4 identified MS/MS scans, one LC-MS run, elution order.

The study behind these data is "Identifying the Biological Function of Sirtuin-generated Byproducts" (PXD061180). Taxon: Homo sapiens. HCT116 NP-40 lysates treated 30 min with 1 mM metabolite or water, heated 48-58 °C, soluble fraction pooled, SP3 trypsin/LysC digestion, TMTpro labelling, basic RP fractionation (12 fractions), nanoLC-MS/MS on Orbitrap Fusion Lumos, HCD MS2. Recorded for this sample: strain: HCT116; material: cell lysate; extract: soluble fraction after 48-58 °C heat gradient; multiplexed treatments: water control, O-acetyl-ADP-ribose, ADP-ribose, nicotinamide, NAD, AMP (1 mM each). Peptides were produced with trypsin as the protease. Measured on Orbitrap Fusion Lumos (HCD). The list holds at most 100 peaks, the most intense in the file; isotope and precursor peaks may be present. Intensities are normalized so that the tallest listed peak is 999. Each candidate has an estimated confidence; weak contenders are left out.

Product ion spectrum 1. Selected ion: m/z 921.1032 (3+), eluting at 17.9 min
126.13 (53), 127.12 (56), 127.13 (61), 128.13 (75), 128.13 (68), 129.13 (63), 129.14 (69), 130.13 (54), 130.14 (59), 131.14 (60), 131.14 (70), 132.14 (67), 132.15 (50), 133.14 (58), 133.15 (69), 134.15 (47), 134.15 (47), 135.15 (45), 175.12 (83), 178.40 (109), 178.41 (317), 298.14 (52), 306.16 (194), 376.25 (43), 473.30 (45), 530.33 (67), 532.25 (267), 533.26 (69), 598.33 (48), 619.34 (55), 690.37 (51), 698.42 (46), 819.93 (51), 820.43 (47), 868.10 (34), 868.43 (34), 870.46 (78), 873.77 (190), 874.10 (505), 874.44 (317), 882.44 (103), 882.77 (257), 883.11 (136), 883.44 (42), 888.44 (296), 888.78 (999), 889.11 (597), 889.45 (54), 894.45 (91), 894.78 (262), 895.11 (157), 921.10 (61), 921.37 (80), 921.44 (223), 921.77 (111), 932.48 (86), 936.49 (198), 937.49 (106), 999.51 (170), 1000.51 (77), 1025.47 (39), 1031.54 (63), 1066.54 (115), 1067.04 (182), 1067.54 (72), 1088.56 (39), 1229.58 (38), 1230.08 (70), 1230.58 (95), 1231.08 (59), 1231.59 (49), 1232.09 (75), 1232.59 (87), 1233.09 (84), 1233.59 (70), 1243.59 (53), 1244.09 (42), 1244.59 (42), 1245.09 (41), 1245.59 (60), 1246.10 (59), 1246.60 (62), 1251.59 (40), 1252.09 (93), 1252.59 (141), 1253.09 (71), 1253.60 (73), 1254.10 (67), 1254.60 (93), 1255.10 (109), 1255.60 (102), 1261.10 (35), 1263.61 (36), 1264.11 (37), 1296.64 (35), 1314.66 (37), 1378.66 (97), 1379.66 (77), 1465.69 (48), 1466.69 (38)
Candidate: [TMTpro]-ANEAGGQVGPEAPRPPETS[Phospho]PEMR
Estimated confidence: 95%
Lower-ranked matches: -
Peaks accounted for: 175.12 (y_1) | 306.16 (y_2) | 532.25 (y_4) | 376.25 (b_1) | 619.34 (b_3) | 690.37 (b_4) | 932.48 (b_7) | 1031.54 (b_8) | 1088.56 (b_9) | 1314.66 (b_11) | 819.93 (b_14²⁺) | 1025.47 (y_9-H3PO4) | 1296.64 (b_11-H2O) | 1066.54 (b_19-H3PO4²⁺) | 888.44 (precursor-H3PO4³⁺) | 921.10 (precursor³⁺) | 298.14 (internal-PEA) | 126.13 (tag reporter) | 127.12 (tag reporter) | 127.13 (tag reporter) | 128.13 (tag reporter) | 128.13 (tag reporter) | 129.13 (tag reporter) | 129.14 (tag reporter) | 130.13 (tag reporter) | 130.14 (tag reporter) | 131.14 (tag reporter) | 131.14 (tag reporter) | 132.14 (tag reporter) | 132.15 (tag reporter) | 133.14 (tag reporter) | 133.15 (tag reporter) | 134.15 (tag reporter) | 134.15 (tag reporter) | 135.15 (tag reporter) | 533.26 (y_4+i) | 820.43 (b_14²⁺+i) | 1067.04 (b_19-H3PO4²⁺+i) | 1067.54 (b_19-H3PO4²⁺+2i)

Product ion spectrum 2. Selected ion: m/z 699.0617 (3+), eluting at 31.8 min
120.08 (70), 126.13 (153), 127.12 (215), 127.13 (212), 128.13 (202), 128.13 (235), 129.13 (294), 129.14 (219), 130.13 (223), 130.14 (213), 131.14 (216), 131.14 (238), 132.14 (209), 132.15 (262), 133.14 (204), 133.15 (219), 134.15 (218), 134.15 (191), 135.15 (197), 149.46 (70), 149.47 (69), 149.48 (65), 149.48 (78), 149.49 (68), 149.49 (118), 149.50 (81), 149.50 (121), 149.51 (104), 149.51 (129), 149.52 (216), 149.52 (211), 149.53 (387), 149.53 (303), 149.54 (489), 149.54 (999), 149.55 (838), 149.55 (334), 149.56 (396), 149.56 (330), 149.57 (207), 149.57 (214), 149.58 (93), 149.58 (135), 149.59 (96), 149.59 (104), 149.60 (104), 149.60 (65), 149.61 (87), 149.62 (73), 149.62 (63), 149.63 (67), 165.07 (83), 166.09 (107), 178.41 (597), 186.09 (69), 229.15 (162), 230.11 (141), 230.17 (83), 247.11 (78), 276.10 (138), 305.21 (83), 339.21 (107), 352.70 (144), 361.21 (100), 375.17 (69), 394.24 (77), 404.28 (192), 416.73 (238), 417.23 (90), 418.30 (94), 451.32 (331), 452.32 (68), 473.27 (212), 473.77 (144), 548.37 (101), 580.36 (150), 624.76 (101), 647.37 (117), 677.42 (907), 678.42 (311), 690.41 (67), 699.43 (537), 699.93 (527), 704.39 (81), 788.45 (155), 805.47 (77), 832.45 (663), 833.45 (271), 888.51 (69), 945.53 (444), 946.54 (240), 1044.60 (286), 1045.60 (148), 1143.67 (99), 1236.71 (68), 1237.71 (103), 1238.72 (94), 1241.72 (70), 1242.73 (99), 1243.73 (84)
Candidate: [TMTpro]-VS[Formyl]QGQLVVM[Oxidation]QPEK[TMTpro]
Estimated confidence: 90%
Lower-ranked matches: -
Peaks accounted for: 451.32 (y_1) | 580.36 (y_2) | 677.42 (y_3) | 339.21 (y_3²⁺) | 805.47 (y_4) | 404.28 (b_1) | 647.37 (b_3) | 704.39 (b_4) | 832.45 (b_5) | 945.53 (b_6) | 1044.60 (b_7) | 1143.67 (b_8) | 788.45 (y_4-NH3) | 394.24 (y_4-H2O²⁺) | 888.51 (y_5-CH4SO) | 375.17 (internal-VM[Oxidation]Q) | 305.21 (intact tag) | 126.13 (tag reporter) | 127.12 (tag reporter) | 127.13 (tag reporter) | 128.13 (tag reporter) | 128.13 (tag reporter) | 129.13 (tag reporter) | 129.14 (tag reporter) | 130.13 (tag reporter) | 130.14 (tag reporter) | 131.14 (tag reporter) | 131.14 (tag reporter) | 132.14 (tag reporter) | 132.15 (tag reporter) | 133.14 (tag reporter) | 133.15 (tag reporter) | 134.15 (tag reporter) | 134.15 (tag reporter) | 135.15 (tag reporter) | 452.32 (y_1+i) | 678.42 (y_3+i) | 833.45 (b_5+i) | 946.54 (b_6+i) | 1045.60 (b_7+i)

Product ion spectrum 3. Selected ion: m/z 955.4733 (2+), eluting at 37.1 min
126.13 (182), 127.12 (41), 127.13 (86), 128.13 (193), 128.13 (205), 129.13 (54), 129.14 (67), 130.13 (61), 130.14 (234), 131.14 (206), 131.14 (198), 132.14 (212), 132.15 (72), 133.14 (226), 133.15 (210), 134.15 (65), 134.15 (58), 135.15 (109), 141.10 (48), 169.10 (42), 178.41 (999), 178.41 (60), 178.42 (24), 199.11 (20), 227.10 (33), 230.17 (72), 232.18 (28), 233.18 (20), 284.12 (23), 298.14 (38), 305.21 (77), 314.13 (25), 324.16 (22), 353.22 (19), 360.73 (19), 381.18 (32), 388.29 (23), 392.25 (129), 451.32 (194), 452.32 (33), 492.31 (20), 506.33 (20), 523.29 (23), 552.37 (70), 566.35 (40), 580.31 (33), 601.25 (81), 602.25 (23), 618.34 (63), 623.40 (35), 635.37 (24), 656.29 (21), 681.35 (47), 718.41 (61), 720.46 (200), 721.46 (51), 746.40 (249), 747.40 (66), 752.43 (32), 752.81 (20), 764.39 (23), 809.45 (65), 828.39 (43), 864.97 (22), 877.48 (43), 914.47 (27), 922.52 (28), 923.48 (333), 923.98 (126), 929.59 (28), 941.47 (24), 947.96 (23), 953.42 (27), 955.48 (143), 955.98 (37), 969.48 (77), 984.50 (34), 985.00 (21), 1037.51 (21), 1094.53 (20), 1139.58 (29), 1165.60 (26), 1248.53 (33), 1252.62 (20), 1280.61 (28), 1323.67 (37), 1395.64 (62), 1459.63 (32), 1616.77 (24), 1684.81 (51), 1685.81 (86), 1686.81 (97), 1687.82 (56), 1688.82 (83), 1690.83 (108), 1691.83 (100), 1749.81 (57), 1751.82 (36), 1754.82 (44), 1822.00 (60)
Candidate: [TMTpro]-SMGTM[Oxidation]IC[Carbamidomethyl]GWDK[TMTpro]
Estimated confidence: 99%
Lower-ranked matches: -
Peaks accounted for: 451.32 (y_1) | 566.35 (y_2) | 752.43 (y_3) | 809.45 (y_4) | 969.48 (y_5) | 392.25 (b_1) | 523.29 (b_2) | 580.31 (b_3) | 681.35 (b_4) | 828.39 (b_5) | 941.47 (b_6) | 1459.63 (b_10) | 1165.60 (y_7-CH4SO) | 1323.67 (y_9-CH4SO) | 764.39 (b_5-CH4SO) | 877.48 (b_6-CH4SO) | 1037.51 (b_7-CH4SO) | 1094.53 (b_8-CH4SO) | 1280.61 (b_9-CH4SO) | 1395.64 (b_10-CH4SO) | 923.48 (precursor-CH4SO²⁺) | 955.48 (precursor²⁺) | 305.21 (intact tag) | 126.13 (tag reporter) | 127.12 (tag reporter) | 127.13 (tag reporter) | 128.13 (tag reporter) | 128.13 (tag reporter) | 129.13 (tag reporter) | 129.14 (tag reporter) | 130.13 (tag reporter) | 130.14 (tag reporter) | 131.14 (tag reporter) | 131.14 (tag reporter) | 132.14 (tag reporter) | 132.15 (tag reporter) | 133.14 (tag reporter) | 133.15 (tag reporter) | 134.15 (tag reporter) | 134.15 (tag reporter) | 135.15 (tag reporter) | 452.32 (y_1+i) | 923.98 (precursor-CH4SO²⁺+i) | 955.98 (precursor²⁺+i)

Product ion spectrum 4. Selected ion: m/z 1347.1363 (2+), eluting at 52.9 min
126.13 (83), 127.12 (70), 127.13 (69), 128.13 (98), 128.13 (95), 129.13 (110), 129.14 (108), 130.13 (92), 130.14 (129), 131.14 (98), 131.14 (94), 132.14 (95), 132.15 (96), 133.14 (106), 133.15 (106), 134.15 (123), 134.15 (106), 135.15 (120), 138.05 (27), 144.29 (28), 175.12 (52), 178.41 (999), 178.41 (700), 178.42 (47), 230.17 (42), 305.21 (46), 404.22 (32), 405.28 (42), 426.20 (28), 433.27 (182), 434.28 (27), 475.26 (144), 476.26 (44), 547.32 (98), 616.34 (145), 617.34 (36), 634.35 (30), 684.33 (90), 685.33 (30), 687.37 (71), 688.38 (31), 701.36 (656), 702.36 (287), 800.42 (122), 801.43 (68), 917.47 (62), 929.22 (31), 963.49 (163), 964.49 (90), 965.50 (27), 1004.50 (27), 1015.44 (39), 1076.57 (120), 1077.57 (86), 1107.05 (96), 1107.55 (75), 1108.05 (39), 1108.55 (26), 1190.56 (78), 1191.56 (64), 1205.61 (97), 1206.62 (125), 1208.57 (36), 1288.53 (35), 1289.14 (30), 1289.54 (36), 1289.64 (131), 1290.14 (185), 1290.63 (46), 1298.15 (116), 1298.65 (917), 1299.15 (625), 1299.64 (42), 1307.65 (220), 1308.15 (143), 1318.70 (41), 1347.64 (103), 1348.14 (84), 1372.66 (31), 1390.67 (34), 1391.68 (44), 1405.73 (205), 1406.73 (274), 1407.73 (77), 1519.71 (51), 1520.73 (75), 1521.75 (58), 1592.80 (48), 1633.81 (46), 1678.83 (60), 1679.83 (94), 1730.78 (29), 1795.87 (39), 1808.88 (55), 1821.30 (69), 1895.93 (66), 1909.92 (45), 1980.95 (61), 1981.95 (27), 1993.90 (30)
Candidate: [TMTpro]-QNS[Phospho]ATESADSIEIYVPEAQTR
Estimated confidence: 85%
Lower-ranked matches: [TMTpro]-QNSAT[Phospho]ESADSIEIYVPEAQTR (10%)
Peaks accounted for (first sequence): 175.12 (y_1) | 404.22 (y_3) | 475.26 (y_4) | 701.36 (y_6) | 800.42 (y_7) | 963.49 (y_8) | 1076.57 (y_9) | 1205.61 (y_10) | 1318.70 (y_11) | 1405.73 (y_12) | 1678.83 (y_15) | 433.27 (b_1) | 547.32 (b_2) | 1015.44 (b_6) | 1288.53 (b_9) | 1730.78 (b_13) | 684.33 (y_6-NH3) | 616.34 (b_3-H3PO4) | 687.37 (b_4-H3PO4) | 917.47 (b_6-H3PO4) | 1004.50 (b_7-H3PO4) | 1190.56 (b_9-H3PO4) | 1390.67 (b_11-H3PO4) | 1519.71 (b_12-H3PO4) | 1795.87 (b_14-H3PO4) | 405.28 (a_1) | 1298.15 (precursor-H3PO4²⁺) | 426.20 (internal-PEAQ) | 305.21 (intact tag) | 126.13 (tag reporter) | 127.12 (tag reporter) | 127.13 (tag reporter) | 128.13 (tag reporter) | 128.13 (tag reporter) | 129.13 (tag reporter) | 129.14 (tag reporter) | 130.13 (tag reporter) | 130.14 (tag reporter) | 131.14 (tag reporter) | 131.14 (tag reporter) | 132.14 (tag reporter) | 132.15 (tag reporter) | 133.14 (tag reporter) | 133.15 (tag reporter) | 134.15 (tag reporter) | 134.15 (tag reporter) | 135.15 (tag reporter) | 434.28 (b_1+i) | 476.26 (y_4+i) | 617.34 (b_3-H3PO4+i) | 685.33 (y_6-NH3+i) | 688.38 (b_4-H3PO4+i) | 702.36 (y_6+i) | 801.43 (y_7+i) | 964.49 (y_8+i) | 965.50 (y_8+2i) | 1077.57 (y_9+i) | 1191.56 (b_9-H3PO4+i) | 1206.62 (y_10+i) | 1289.54 (b_9+i) | 1391.68 (b_11-H3PO4+i) | 1406.73 (y_12+i) | 1407.73 (y_12+2i) | 1520.73 (b_12-H3PO4+i) | 1679.83 (y_15+i)